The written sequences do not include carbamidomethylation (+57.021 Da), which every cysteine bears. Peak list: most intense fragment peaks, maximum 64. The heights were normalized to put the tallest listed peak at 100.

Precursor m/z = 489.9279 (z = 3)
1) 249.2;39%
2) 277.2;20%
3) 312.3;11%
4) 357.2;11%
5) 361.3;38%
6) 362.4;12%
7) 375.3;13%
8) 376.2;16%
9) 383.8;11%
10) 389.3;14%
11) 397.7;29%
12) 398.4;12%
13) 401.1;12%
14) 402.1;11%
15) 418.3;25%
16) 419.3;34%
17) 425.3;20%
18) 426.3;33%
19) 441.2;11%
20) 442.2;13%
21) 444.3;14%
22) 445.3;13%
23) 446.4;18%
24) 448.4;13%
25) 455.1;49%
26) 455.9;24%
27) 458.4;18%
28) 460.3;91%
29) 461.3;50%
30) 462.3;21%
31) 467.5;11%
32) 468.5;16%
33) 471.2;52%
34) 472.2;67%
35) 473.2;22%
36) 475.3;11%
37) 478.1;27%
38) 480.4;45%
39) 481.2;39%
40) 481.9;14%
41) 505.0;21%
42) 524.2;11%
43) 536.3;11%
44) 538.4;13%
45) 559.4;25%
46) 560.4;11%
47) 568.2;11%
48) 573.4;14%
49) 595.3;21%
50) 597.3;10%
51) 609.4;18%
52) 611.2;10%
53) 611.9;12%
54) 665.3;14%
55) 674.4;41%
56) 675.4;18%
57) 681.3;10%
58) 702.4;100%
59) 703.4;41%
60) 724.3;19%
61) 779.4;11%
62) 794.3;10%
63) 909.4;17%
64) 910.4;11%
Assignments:
361.3	y3
362.4	y3 iso1
397.7	b7 2+
455.1	b8 2+
460.3	y4
505.0	b9 2+
524.2	y9 2+
536.3	b5
559.4	y5
560.4	y5 iso1
665.3	b6
674.4	y6
675.4	y6 iso1
794.3	b7
909.4	b8
910.4	b8 iso1
Call: LGHIDEEDVVTLK
Confidence in the match: 0.99
Chemical formula: C64H106N16O23
Matched intensity: 28%
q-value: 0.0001
Precursor neutral mass: 1466.762 Da
Residues the ladder does not order: L1-I4, T11-K13

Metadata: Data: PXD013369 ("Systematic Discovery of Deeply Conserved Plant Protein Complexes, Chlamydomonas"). The biological source of the sample is Chlamydomonas reinhardtii. Sample details: run type: fraction series; material: whole cells; fraction: 50. Digestion protease: trypsin. The fragments were produced by CID. Fragment masses are of low resolution, good to about 0.5 m/z.